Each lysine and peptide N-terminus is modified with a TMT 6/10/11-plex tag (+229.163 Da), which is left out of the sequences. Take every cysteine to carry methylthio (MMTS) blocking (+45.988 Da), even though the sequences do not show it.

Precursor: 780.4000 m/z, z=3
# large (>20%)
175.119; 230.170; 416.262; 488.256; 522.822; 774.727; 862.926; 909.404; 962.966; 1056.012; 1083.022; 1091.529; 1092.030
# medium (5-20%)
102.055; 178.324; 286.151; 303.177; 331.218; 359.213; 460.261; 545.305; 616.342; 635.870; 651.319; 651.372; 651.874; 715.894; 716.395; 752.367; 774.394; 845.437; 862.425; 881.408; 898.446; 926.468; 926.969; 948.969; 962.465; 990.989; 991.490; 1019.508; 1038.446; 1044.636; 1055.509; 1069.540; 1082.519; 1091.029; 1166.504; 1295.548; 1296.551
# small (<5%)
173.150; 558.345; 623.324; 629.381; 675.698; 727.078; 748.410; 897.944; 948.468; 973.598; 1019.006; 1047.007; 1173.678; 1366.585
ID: EQ[+0.9840]YEEEQEAKAELQR
Probability correct: 0.99
Also possible: none
Theoretical neutral mass: 2338.1694 Da; Precursor error: +3.7 ppm; Backbone bonds with an ion: 13 of 14; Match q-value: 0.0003; Residues the ladder does not order: none
Ion assignments:
mz,ion
230.170,tag ion
962.966,b12^2 M+1
175.119,y1
488.256,b2
909.404,b5
774.727,precursor-NH3^3
862.926,b10^2 M+1
416.262,y3
522.822,y7^2
359.213,b1
991.490,y14^2 M+1
1038.446,b6
962.465,b12^2
651.319,b3
926.969,y13^2 M+1
651.874,y9^2 M+1
716.395,y10^2 M+1
651.372,y9^2
862.425,b10^2
616.342,y5
715.894,y10^2
331.218,a1
898.446,b11^2 M+1
990.989,y14^2
460.261,a2
926.468,y13^2
1296.551,b8 M+1
774.394,precursor-H2O^3
286.151,y2-NH3
1295.548,b8
1044.636,y7
102.055,imm. E
1166.504,b7
303.177,y2
545.305,y4
881.408,a5
973.598,y6
897.944,b11^2
1019.006,b13^2
1173.678,y8
1366.585,b9
629.381,internal EAKA
623.324,a3
558.345,internal EAK

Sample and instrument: The sample was sourced from Mus musculus. Sample details: strain: C57BL/6J; material: quadriceps muscle; extract: TiO2 phosphopeptide enrichment (acetyl-lysine flow-through); sex: male; mixed groups: young, aged, aged + Corylin, pooled reference. Enzymatic digestion was performed using trypsin. The mass spectrometer was Orbitrap Fusion Lumos.